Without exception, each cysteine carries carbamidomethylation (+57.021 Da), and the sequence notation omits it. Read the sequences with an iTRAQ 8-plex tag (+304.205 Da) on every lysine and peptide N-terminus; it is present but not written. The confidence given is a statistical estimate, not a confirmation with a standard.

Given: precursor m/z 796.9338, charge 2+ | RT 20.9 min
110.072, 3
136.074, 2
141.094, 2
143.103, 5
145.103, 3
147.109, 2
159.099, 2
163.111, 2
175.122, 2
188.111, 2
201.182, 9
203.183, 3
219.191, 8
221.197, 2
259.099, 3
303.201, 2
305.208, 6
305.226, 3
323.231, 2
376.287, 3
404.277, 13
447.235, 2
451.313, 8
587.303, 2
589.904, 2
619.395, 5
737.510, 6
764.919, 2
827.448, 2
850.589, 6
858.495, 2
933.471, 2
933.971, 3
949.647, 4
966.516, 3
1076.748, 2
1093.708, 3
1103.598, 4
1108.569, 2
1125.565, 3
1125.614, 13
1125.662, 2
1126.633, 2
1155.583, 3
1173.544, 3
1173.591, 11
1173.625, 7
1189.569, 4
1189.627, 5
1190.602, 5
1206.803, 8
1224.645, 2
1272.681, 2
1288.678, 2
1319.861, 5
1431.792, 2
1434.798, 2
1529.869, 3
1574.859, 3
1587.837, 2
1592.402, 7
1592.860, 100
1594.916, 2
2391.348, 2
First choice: VPM[Oxidation]SNALISGQR
ID confidence: strong
Other candidates: n/a
Explained intensity: 7%
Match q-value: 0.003
Source protein: Catalase (Ahy_A08g037744, A0A445BRP0)
Protein positions: 405-416
Measured neutral mass: 1591.853 Da
Residues the ladder does not order: P2-S4, N5-I8, S9-Q11
Marked peaks: y1 at 175.122, a1 at 376.287, b1 at 404.277, y4 at 447.235, y8 at 858.495, b10-18 at 1272.681

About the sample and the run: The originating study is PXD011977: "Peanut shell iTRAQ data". Source species: Arachis hypogaea. Recorded for this sample: run type: fraction series; material: shell; extract: high-pH reversed-phase peptide fraction; itraq channels: mixed treatment conditions. Proteins were cut into peptides with trypsin. For these measurements the instrument was TripleTOF 5600.